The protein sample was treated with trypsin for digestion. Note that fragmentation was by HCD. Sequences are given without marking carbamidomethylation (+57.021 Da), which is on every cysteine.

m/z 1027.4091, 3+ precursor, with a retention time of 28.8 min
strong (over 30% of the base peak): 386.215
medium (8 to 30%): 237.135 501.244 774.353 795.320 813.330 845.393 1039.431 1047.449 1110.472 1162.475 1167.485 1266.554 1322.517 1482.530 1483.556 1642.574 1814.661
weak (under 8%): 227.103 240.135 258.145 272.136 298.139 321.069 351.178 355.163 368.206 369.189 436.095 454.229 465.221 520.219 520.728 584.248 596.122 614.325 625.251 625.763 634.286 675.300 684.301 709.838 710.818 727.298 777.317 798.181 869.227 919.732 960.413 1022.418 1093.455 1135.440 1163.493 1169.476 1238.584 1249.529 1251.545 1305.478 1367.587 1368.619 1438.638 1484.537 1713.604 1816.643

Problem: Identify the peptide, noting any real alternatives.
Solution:
1) VHNNCTSPEAGVTACCCDSDACLDPNR - confident

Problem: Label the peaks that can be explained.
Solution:
227.103 int(PE)
237.135 b2
240.135 int(GVT-H2O)
258.145 int(GVT)
272.136 y2-NH3
298.139 int(PEA)
321.069 int(CC)
351.178 b3
355.163 int(PEAG)
368.206 y3-H2O
369.189 y3-NH3
386.215 y3
436.095 int(CCD)
454.229 int(PEAGV)
465.221 b4
501.244 y4
520.219 b9^2
584.248 b11^2
596.122 int(CCCD)
614.325 y5
625.251 b5
675.300 b13-H2O^2
684.301 b13^2
710.818 b14-H2O^2
774.353 y6
795.320 b7-H2O
813.330 b7
845.393 y7
960.413 y8
1022.418 b9-NH3
1039.431 b9
1047.449 y9
1093.455 b10-NH3
1110.472 b10
1162.475 y10
1167.485 b11
1249.529 b12-NH3
1266.554 b12
1305.478 y11-NH3
1322.517 y11
1367.587 b13
1438.638 b14
1482.530 y12
1642.574 y13
1713.604 y14
1814.661 y15

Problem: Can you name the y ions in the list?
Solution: y3, y4, y5, y6, y7, y8, y9, y10, y11, y12, y13, y14 and y15.